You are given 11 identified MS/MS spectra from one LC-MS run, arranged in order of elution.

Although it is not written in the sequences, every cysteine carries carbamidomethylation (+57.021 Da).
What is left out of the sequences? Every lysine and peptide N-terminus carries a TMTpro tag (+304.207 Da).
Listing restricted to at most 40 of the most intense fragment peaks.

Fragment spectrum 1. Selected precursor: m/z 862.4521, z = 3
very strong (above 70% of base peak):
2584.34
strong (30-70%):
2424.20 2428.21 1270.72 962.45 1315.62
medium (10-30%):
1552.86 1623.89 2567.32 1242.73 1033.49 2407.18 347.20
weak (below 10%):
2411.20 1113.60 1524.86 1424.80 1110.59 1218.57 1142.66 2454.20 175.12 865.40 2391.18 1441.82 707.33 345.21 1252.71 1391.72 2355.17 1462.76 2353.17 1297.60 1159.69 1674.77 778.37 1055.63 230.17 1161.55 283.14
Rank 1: SSKGSSQPGQAPSAGTSDTAR
Match confidence: 99%
Theoretical neutral mass: 2584.3338 Da
Annotation: 1270.72 = b(7)+; 962.45 = y(10)+; 1315.62 = y(14)+; 1552.86 = b(10)+; 1623.89 = b(11)+; 1242.73 = a(7)+; 1033.49 = y(11)+; 347.20 = y(3)+; 1524.86 = a(10)+; 1424.80 = b(9)+; 1218.57 = y(13)+; 1142.66 = b(6)+; 175.12 = y(1)+; 865.40 = y(9)+; 707.33 = y(7)+; 1252.71 = b(7)-H2O+; 1297.60 = y(14)-H2O+; 1674.77 = y(18)+; 778.37 = y(8)+; 1055.63 = b(5)+; 1161.55 = y(12)+; 283.14 = int(QPG)

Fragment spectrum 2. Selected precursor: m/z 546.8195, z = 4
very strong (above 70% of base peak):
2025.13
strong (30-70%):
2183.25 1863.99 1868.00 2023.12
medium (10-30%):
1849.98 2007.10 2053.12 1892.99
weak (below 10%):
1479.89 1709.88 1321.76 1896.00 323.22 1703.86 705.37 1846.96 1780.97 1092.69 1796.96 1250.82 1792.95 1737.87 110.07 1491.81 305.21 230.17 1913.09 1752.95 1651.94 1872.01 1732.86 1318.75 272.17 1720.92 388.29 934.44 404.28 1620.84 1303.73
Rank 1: VEGDNDKKNPR
Match confidence: 90%
Theoretical neutral mass: 2183.2480 Da
Annotation: 1479.89 = y(7)+; 705.37 = b(4)+; 1780.97 = y(10)+; 1250.82 = y(5)+; 305.21 = intact tag; 1913.09 = b(9)+; 1651.94 = y(9)+; 272.17 = y(2)+; 934.44 = b(6)+; 404.28 = b(1)+

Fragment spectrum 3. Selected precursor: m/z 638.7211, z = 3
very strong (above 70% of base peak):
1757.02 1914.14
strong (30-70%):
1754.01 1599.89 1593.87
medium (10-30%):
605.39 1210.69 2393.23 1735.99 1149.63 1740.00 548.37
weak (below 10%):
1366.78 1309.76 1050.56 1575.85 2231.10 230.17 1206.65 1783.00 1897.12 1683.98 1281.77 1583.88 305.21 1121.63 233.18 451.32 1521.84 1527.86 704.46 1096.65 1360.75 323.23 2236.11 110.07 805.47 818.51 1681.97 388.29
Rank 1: TEKENVGPK
Match confidence: 90%
Theoretical neutral mass: 1913.1404 Da
Annotation: 1914.14 = parent+; 605.39 = y(3)+; 1210.69 = b(5)+; 548.37 = y(2)+; 1366.78 = b(7)+; 1309.76 = b(6)+; 1281.77 = a(6)+; 305.21 = intact tag; 451.32 = y(1)+; 704.46 = y(4)+; 1096.65 = b(4)+; 818.51 = y(5)+

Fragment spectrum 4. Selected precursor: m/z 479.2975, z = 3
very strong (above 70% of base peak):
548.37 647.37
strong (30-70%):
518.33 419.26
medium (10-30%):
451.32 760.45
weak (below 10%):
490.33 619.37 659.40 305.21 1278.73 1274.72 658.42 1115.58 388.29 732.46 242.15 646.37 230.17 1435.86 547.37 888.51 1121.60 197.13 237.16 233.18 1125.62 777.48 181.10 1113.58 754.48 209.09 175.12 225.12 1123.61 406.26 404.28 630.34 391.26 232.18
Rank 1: NVELQPK
Match confidence: 99%
Theoretical neutral mass: 1434.8692 Da
Annotation: 548.37 = y(2)+; 647.37 = b(3)+; 518.33 = b(2)+; 419.26 = b(1)+; 451.32 = y(1)+; 760.45 = b(4)+; 490.33 = a(2)+; 619.37 = a(3)+; 659.40 = y(3)-NH3+; 305.21 = intact tag; 658.42 = y(3)-H2O+; 732.46 = a(4)+; 242.15 = int(LQ); 888.51 = b(5)+; 630.34 = b(3)-NH3+; 391.26 = a(1)+

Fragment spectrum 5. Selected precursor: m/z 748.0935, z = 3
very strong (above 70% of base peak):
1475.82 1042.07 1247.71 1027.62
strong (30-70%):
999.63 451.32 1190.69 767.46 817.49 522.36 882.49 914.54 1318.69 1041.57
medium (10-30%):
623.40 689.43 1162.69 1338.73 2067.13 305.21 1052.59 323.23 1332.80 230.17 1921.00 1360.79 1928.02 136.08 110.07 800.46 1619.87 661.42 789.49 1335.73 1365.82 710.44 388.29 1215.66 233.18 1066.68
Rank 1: RVEQPLYGLDGSTAK
Match confidence: 99%
Theoretical neutral mass: 2241.2614 Da
Annotation: 1475.82 = b(10)+; 1247.71 = b(8)+; 1027.62 = b(6)+; 999.63 = a(6)+; 451.32 = y(1)+; 1190.69 = b(7)+; 767.46 = y(5)+; 817.49 = b(4)+; 522.36 = y(2)+; 882.49 = y(6)+; 914.54 = b(5)+; 623.40 = y(3)+; 689.43 = b(3)+; 1162.69 = a(7)+; 305.21 = intact tag; 1052.59 = y(8)+; 1332.80 = a(9)+; 1360.79 = b(9)+; 136.08 = immonium Y; 800.46 = b(4)-NH3+; 1619.87 = b(12)+; 789.49 = a(4)+; 710.44 = y(4)+; 1215.66 = y(9)+

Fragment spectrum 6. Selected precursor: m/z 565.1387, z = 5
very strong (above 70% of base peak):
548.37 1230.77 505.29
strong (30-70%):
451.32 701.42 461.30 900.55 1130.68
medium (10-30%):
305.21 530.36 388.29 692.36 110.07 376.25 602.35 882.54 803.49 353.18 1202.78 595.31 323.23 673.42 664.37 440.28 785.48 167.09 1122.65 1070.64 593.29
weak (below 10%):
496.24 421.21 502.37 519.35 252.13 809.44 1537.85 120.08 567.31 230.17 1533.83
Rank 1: AEPVPKPPPETAVPPGTPK
Match confidence: 99%
Theoretical neutral mass: 2820.6571 Da
Annotation: 548.37 = y(2)+; 1230.77 = b(6)+; 505.29 = b(2)+; 451.32 = y(1)+; 701.42 = b(4)+; 900.55 = y(6)+; 305.21 = intact tag; 530.36 = y(2)-H2O+; 376.25 = b(1)+; 602.35 = b(3)+; 882.54 = y(6)-H2O+; 803.49 = y(5)+; 353.18 = int(PPGT); 1202.78 = a(6)+; 595.31 = int(PPETAV); 673.42 = a(4)+; 785.48 = y(5)-H2O+; 593.29 = int(PPPETA); 496.24 = int(PPETA); 421.21 = int(PPPE); 252.13 = int(PPG)

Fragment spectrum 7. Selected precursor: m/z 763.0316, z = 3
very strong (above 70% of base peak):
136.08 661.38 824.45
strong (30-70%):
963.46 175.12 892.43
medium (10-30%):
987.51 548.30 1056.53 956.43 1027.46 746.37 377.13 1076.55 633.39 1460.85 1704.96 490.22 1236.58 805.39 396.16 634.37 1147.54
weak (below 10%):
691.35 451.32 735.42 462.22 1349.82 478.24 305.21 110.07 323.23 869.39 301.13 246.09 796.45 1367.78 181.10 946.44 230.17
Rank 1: DAGIYYCLASNNYGM(+15.99)VR
Match confidence: 99%
Theoretical neutral mass: 2286.0734 Da
Annotation: 136.08 = immonium Y; 661.38 = b(4)+; 824.45 = b(5)+; 963.46 = y(9)-CH4SO+; 175.12 = y(1)+; 892.43 = y(8)-CH4SO+; 987.51 = b(6)+; 548.30 = b(3)+; 956.43 = y(8)+; 1027.46 = y(9)+; 1076.55 = y(10)-CH4SO+; 633.39 = a(4)+; 1236.58 = y(11)-CH4SO+; 805.39 = y(7)-CH4SO+; 1147.54 = b(7)+; 691.35 = y(6)-CH4SO+; 478.24 = y(4)+; 305.21 = intact tag; 869.39 = y(7)+; 796.45 = a(5)+

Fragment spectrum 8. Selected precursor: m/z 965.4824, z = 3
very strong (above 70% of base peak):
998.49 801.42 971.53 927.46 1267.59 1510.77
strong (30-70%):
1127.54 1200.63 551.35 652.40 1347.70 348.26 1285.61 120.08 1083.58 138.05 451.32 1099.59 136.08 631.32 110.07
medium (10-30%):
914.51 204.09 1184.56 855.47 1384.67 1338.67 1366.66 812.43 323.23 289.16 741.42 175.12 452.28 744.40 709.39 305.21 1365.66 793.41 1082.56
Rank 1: FVTCDAEGTVYFTQGLGLNVENR
Match confidence: 99%
Theoretical neutral mass: 2893.4241 Da
Annotation: 998.49 = b(6)+; 801.42 = y(7)+; 971.53 = y(9)+; 927.46 = b(5)+; 1267.59 = b(9)-H2O+; 1510.77 = y(13)+; 1127.54 = b(7)+; 1200.63 = y(11)+; 551.35 = b(2)+; 652.40 = b(3)+; 1347.70 = y(12)+; 1285.61 = b(9)+; 120.08 = immonium F; 1099.59 = y(10)+; 136.08 = immonium Y; 631.32 = y(5)+; 914.51 = y(8)+; 1184.56 = b(8)+; 1384.67 = b(10)+; 1366.66 = b(10)-H2O+; 812.43 = b(4)+; 289.16 = y(2)+; 175.12 = y(1)+; 452.28 = b(1)+; 744.40 = y(6)+; 305.21 = intact tag; 1082.56 = y(10)-NH3+

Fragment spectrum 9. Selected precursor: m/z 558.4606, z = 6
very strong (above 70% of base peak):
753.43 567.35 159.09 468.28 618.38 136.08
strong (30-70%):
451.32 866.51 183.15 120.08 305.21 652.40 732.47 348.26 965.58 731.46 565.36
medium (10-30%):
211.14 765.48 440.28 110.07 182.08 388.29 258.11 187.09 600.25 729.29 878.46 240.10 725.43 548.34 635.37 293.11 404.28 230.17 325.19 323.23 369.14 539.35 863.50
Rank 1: YVWLVYEQEQPLNCDEPILSNK
Match confidence: 90%
Theoretical neutral mass: 3344.7248 Da
Annotation: 753.43 = b(3)+; 567.35 = b(2)+; 159.09 = immonium W; 468.28 = b(1)+; 136.08 = immonium Y; 451.32 = y(1)+; 866.51 = b(4)+; 183.15 = int(PL-CO); 305.21 = intact tag; 652.40 = y(3)+; 965.58 = b(5)+; 565.36 = y(2)+; 211.14 = int(PL); 765.48 = y(4)+; 440.28 = a(1)+; 258.11 = int(EQ); 600.25 = int(PLNCD); 729.29 = int(PLNCDE); 240.10 = int(EQ-H2O); 725.43 = a(3)+; 548.34 = y(2)-NH3+; 635.37 = y(3)-NH3+; 293.11 = int(YE); 325.19 = int(PLN); 539.35 = a(2)+

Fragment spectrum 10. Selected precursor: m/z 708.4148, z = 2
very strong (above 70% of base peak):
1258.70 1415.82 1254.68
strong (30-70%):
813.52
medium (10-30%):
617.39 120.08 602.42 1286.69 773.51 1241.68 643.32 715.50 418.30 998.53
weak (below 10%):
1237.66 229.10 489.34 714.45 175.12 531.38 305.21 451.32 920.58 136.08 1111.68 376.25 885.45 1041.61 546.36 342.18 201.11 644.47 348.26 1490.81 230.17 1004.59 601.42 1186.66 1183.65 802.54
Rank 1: LILEFFSSR
Match confidence: 99%
Theoretical neutral mass: 1414.8145 Da
Annotation: 1415.82 = parent+; 120.08 = immonium F; 773.51 = b(4)+; 643.32 = y(5)+; 418.30 = b(1)+; 998.53 = y(8)+; 175.12 = y(1)+; 531.38 = b(2)+; 305.21 = intact tag; 920.58 = b(5)+; 885.45 = y(7)+; 644.47 = b(3)+

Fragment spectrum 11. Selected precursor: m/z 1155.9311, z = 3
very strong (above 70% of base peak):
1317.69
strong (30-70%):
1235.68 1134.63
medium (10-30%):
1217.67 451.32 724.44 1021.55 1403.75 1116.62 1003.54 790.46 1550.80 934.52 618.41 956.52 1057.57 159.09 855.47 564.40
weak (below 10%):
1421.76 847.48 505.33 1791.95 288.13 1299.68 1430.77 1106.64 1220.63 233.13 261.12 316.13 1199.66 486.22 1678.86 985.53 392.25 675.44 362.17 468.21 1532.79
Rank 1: SILGDGSSITWEQLDEIPYTTMCIK
Match confidence: 99%
Theoretical neutral mass: 3464.7704 Da
Annotation: 1317.69 = y(8)+; 1235.68 = b(10)+; 1134.63 = b(9)+; 1217.67 = b(10)-H2O+; 451.32 = y(1)+; 724.44 = y(3)+; 1021.55 = b(8)+; 1403.75 = b(11)-H2O+; 1116.62 = b(9)-H2O+; 1003.54 = b(8)-H2O+; 790.46 = b(5)+; 1550.80 = b(12)+; 934.52 = b(7)+; 618.41 = b(3)+; 956.52 = y(5)+; 1057.57 = y(6)+; 159.09 = immonium W; 855.47 = y(4)+; 564.40 = y(2)+; 1421.76 = b(11)+; 847.48 = b(6)+; 505.33 = b(2)+; 1791.95 = b(14)+; 288.13 = int(TW); 1299.68 = y(8)-H2O+; 1430.77 = y(9)+; 1106.64 = a(9)+; 1220.63 = y(7)+; 233.13 = int(PY-CO); 261.12 = int(PY); 316.13 = int(WE); 486.22 = int(EQLD); 1678.86 = b(13)+; 392.25 = b(1)+; 675.44 = b(4)+; 362.17 = int(PYT); 1532.79 = b(12)-H2O+

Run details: Species of origin: Rattus norvegicus. Conditions of this sample: material: hippocampus; time: aged (70 weeks old at start); tmt mix: ethanol gavage and water gavage rats; fraction: 4. Digestion of the proteins employed trypsin. These spectra were measured on Q Exactive HF.